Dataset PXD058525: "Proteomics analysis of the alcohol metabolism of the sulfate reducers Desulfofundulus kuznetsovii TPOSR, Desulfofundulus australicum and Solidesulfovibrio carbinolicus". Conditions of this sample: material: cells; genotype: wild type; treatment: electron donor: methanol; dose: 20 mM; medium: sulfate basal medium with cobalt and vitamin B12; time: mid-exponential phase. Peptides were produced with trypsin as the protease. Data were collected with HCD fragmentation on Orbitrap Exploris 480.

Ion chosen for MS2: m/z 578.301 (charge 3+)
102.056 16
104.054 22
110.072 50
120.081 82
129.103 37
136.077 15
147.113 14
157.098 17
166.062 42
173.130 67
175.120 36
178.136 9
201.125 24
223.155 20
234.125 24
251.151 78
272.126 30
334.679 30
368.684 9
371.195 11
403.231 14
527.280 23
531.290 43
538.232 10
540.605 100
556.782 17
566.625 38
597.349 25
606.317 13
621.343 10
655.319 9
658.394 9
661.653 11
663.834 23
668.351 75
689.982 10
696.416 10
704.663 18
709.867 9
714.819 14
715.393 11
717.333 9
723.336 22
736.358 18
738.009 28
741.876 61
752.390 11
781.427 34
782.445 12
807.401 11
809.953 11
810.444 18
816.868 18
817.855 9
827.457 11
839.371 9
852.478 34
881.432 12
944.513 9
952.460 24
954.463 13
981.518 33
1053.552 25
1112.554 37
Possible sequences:
1. LHGVDVMEALHQVER (0.99)
Chemical formula: C74H121N23O23S | Calculated mass: 1731.8726 Da | Explained intensity: 55% | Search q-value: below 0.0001 | Precursor neutral mass: 1731.881 Da | Order not fixed by the main ion series: G3-V4, V13-E14
Peak labels: 102.056: immonium E, 104.054: immonium M, 110.072: immonium H, 129.103: int(GV-CO), 157.098: int(GV), 175.120: y1, 223.155: a2, 251.151: b2, 272.126: int(GVD), 334.679: y5(2+), 371.195: int(GVDV), 403.231: y3, 531.290: y4, 540.605: y14(3+), 556.782: y9(2+), 606.317: y10(2+), 621.343: b6, 655.319: y11-NH3(2+), 663.834: y11(2+), 668.351: y5, 741.876: y13(2+), 781.427: y6, 852.478: y7, 881.432: b8, 952.460: b9, 981.518: y8, 1112.554: y9